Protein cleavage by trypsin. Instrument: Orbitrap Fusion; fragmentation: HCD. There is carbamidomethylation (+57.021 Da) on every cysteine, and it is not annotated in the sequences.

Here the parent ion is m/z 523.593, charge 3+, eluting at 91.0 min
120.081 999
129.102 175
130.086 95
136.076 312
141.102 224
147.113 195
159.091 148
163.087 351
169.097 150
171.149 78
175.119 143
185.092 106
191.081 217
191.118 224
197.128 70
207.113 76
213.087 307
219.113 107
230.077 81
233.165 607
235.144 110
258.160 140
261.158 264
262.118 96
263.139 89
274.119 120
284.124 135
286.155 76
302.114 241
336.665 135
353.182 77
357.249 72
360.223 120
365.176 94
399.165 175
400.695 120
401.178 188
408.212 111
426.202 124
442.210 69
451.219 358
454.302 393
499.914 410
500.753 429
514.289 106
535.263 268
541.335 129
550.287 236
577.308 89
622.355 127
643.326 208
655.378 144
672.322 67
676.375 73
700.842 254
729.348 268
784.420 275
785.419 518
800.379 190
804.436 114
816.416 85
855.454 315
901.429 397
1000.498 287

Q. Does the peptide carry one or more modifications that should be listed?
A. None.

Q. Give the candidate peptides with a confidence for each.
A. APDWVVTAGHCISR
How sure: 0.99

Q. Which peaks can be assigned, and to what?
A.
141.102 a2
159.091 imm W
169.097 b2
175.119 y1
284.124 b3
336.665 y5^2
365.176 y6^2
399.165 PDW internal
400.695 y7^2
401.178 DWV internal
442.210 y8-H2O^2
451.219 y8^2
499.914 y13^3
500.753 y9^2
535.263 y4
550.287 y10^2
643.326 y11^2
672.322 y5
700.842 y12^2
729.348 y6
800.379 y7
901.429 y8
1000.498 y9